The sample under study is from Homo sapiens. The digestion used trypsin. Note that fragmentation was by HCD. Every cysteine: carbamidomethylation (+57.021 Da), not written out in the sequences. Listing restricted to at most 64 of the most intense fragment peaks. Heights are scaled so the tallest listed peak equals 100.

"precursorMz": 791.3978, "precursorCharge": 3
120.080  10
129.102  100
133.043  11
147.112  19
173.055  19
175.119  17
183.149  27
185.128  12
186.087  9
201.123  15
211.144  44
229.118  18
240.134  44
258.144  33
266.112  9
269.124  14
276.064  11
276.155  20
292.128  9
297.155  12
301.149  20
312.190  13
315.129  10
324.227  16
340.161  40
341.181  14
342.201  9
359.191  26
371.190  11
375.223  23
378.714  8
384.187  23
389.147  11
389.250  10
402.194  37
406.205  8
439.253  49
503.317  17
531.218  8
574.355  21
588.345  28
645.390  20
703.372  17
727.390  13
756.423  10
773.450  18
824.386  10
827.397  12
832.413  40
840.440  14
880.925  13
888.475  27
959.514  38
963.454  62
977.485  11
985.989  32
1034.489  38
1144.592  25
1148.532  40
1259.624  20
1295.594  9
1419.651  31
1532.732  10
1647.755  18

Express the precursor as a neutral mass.
A neutral mass of 2371.172 Da follows from (m/z − 1.00728) × 3.

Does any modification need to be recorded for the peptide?
Yes: carbamylation on the N-terminus.

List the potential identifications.
(carb)-EKTPLIDLCDGQADQAAKVEK, almost certain, 99%

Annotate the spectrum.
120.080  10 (n/a)
129.102  100 (y1-H2O)
133.043  11 (immonium C(cam))
147.112  19 (y1)
173.055  19 (b1)
175.119  17 (n/a)
183.149  27 (n/a)
185.128  12 (n/a)
186.087  9 (n/a)
201.123  15 (n/a)
211.144  44 (n/a)
229.118  18 (n/a)
240.134  44 (n/a)
258.144  33 (y2-H2O)
266.112  9 (n/a)
269.124  14 (n/a)
276.064  11 (n/a)
276.155  20 (y2)
292.128  9 (n/a)
297.155  12 (n/a)
301.149  20 (b2)
312.190  13 (internal TPL)
315.129  10 (internal QAD)
324.227  16 (internal PLI)
340.161  40 (n/a)
341.181  14 (n/a)
342.201  9 (internal LID)
359.191  26 (n/a)
371.190  11 (n/a)
375.223  23 (y3)
378.714  8 (y7-NH3 2+)
384.187  23 (b3-H2O)
389.147  11 (internal DLC)
389.250  10 (n/a)
402.194  37 (b3)
406.205  8 (n/a)
439.253  49 (internal PLID)
503.317  17 (y4)
531.218  8 (n/a)
574.355  21 (y5)
588.345  28 (n/a)
645.390  20 (y6)
703.372  17 (n/a)
727.390  13 (n/a)
756.423  10 (y7-NH3)
773.450  18 (y7)
824.386  10 (y15 2+)
827.397  12 (n/a)
832.413  40 (n/a)
840.440  14 (b7)
880.925  13 (y16 2+)
888.475  27 (y8)
959.514  38 (y9)
963.454  62 (n/a)
977.485  11 (y18-NH3 2+)
985.989  32 (y18 2+)
1034.489  38 (n/a)
1144.592  25 (y11)
1148.532  40 (n/a)
1259.624  20 (y12)
1295.594  9 (n/a)
1419.651  31 (y13)
1532.732  10 (y14)
1647.755  18 (y15)

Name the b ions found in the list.
b1, b2, b3 and b7.